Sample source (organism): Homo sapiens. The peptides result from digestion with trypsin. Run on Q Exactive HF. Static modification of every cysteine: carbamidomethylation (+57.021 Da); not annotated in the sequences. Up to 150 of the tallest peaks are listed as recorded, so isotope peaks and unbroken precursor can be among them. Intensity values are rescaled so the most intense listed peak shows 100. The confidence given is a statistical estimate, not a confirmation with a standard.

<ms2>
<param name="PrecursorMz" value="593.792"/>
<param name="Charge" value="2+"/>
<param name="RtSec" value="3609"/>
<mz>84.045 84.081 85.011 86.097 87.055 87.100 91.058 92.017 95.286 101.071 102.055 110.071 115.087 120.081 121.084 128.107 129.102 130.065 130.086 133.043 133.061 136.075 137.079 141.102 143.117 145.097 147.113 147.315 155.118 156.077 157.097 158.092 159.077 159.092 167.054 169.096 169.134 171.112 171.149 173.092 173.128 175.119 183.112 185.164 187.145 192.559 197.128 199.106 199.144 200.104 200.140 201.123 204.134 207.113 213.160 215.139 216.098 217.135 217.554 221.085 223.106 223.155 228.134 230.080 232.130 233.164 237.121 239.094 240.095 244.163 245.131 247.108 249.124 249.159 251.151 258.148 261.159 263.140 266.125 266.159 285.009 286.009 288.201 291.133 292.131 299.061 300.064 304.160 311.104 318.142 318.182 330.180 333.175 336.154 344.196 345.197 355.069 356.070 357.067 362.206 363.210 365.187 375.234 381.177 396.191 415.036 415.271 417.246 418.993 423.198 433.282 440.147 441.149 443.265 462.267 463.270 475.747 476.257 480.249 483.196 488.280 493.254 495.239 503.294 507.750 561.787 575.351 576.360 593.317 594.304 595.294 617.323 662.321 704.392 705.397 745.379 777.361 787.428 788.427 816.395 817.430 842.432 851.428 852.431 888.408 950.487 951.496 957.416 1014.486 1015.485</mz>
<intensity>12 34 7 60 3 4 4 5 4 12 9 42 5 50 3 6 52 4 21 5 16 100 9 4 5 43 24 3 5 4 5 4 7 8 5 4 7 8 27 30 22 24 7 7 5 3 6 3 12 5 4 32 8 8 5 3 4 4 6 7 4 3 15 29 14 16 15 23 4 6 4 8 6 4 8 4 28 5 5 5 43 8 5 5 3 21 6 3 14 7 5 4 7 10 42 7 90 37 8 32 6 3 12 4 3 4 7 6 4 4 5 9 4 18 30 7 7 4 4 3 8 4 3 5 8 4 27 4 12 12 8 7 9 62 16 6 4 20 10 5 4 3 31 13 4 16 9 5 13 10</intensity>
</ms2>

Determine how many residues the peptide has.
10 amino acid residues.

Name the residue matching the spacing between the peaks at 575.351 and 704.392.
The step is 129.041; glutamate (E) has residue mass 129.043 and matches it.

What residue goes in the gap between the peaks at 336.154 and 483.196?
The residue mass of methionine (M) with oxidation is 147.035, which matches the gap of 147.042.

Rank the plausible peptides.
  TAYM[+15.9949]ELSSLR (99%)

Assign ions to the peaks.
y1 (175.119) | y2 (288.201) | y3 (375.234) | y4 (462.267) | y5 (575.351) | y6 (704.392) | y7 (851.428) | y8 (1014.486) | y8(2+) (507.750) | b2 (173.092) | b3 (336.154) | b4 (483.196) | y1-17 (158.092) | y7-64 (787.428) | y8-64 (950.487) | y8-64(2+) (475.747) | b3-18 (318.142) | a2 (145.097) | int YM[+15.9949]E (440.147) | E-18 immonium (84.045) | L/I immonium (86.097) | E immonium (102.055) | Y immonium (136.075) | L/I immonium iso1 (87.100) | Y immonium iso1 (137.079) | int YM[+15.9949]E iso1 (441.149) | y4 iso1 (463.270) | y6 iso1 (705.397) | y7-64 iso1 (788.427) | y7 iso1 (852.431) | y8-64 iso1 (951.496) | y8 iso1 (1015.485)

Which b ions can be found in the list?
b2, b3 and b4.

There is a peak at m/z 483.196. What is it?
At m/z 483.196 the ion is b4, which denotes the first 4 residues (TAYM), charge 1+.